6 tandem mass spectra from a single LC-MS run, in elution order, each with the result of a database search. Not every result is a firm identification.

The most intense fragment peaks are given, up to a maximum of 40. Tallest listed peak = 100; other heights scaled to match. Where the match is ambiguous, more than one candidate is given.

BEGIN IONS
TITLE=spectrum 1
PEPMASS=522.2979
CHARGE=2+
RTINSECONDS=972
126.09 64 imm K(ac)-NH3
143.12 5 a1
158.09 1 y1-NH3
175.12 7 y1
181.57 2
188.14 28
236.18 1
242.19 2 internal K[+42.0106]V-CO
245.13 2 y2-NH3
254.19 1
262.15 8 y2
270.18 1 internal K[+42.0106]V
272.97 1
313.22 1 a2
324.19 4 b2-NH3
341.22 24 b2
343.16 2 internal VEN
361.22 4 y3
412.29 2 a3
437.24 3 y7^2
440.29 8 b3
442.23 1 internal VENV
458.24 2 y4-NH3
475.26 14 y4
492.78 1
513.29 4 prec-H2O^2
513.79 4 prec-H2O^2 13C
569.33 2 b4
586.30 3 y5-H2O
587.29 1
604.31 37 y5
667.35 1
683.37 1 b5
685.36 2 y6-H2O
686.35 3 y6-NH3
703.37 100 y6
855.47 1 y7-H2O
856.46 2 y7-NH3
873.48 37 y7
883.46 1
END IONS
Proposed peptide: K[+42.0106]K[+42.0106]VENVSR
Probability correct: 0.90
Formula: C44H78N14O15
Theoretical neutral mass: 1042.5771 Da
Error: +4.0 ppm
Intensity explained: 90%
Precursor neutral mass: 1042.581 Da

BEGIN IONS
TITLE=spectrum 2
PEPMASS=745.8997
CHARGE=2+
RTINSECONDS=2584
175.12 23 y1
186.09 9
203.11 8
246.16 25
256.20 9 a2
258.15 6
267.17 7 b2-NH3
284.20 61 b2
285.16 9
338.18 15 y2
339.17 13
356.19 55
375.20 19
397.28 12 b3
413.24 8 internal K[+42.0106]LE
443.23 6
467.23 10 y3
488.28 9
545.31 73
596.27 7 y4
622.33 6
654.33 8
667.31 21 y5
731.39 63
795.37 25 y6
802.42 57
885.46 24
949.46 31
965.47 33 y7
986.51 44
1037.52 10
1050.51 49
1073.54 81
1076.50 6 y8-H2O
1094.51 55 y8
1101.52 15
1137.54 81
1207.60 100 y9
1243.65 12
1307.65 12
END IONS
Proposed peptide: LK[+42.0106]LEK[+42.0106]QAEEYR
Probability correct: 0.90
Formula: C66H107N17O22
Theoretical neutral mass: 1489.7777 Da
Error: +4.8 ppm
Intensity explained: 35%
Precursor neutral mass: 1489.785 Da

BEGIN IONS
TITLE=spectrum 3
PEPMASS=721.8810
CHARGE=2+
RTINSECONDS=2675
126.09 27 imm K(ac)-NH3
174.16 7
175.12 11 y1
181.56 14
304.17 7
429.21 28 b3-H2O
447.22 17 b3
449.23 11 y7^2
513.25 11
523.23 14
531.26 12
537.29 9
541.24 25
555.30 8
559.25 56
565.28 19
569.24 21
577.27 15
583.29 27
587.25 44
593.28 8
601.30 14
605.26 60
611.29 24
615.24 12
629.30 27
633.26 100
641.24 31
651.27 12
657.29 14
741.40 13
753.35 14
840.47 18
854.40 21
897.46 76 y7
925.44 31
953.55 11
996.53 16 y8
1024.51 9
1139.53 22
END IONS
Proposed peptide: EFK[+42.0106]VPK[+42.0106]C[+57.0215]TPPR
Probability correct: 0.40
Alternative assignments: something else 0.60
Precursor neutral mass: 1441.747 Da

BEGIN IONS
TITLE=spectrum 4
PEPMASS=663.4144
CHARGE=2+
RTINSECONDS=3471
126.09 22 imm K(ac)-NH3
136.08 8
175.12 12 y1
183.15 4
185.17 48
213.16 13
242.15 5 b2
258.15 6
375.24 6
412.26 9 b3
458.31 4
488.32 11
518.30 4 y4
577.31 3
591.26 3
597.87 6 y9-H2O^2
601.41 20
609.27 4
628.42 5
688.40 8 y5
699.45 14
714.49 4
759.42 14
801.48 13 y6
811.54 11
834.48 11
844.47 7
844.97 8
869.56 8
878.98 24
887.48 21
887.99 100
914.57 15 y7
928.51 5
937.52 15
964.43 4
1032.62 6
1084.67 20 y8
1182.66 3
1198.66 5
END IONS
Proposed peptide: IQK[+42.0106]LLK[+42.0106]ETLR
Probability correct: 0.90
Formula: C60H108N16O17
Theoretical neutral mass: 1324.8078 Da
Error: +4.8 ppm
Intensity explained: 22%
Precursor neutral mass: 1324.814 Da

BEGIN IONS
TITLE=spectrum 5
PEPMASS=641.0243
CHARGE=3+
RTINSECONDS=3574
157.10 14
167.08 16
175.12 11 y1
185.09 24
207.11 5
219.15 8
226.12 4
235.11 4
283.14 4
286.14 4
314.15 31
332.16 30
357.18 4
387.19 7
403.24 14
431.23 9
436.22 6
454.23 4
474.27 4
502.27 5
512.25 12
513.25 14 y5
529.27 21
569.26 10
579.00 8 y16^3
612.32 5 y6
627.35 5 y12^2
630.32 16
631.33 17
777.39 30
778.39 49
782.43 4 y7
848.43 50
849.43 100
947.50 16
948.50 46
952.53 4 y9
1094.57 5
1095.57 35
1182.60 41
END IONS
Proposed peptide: DAPTK[+42.0106]ISTLAVK[+42.0106]VHGGSR
Probability correct: 0.35
Alternative assignments: something else 0.65
Precursor neutral mass: 1920.051 Da

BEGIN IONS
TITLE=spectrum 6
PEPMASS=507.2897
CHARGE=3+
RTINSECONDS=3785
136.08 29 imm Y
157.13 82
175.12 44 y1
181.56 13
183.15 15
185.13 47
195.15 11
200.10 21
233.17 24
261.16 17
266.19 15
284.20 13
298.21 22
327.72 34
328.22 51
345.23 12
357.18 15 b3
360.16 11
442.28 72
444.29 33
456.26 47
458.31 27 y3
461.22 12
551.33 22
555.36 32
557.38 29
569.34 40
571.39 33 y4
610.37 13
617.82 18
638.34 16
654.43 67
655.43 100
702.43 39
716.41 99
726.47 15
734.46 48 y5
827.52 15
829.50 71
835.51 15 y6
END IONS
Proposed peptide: DAK[+42.0106]TNLTYIK[+42.0106]LR
Probability correct: 0.90
Formula: C68H114N18O21
Theoretical neutral mass: 1518.8406 Da
Error: +4.4 ppm
Intensity explained: 16%
Precursor neutral mass: 1518.847 Da

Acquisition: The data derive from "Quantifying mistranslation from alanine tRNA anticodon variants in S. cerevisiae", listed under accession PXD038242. Sample source (organism): Saccharomyces cerevisiae. Conditions of this sample: material: cells; medium: medium lacking leucine and uracil. The protease here was trypsin. How were the spectra acquired? On Orbitrap Eclipse, using HCD.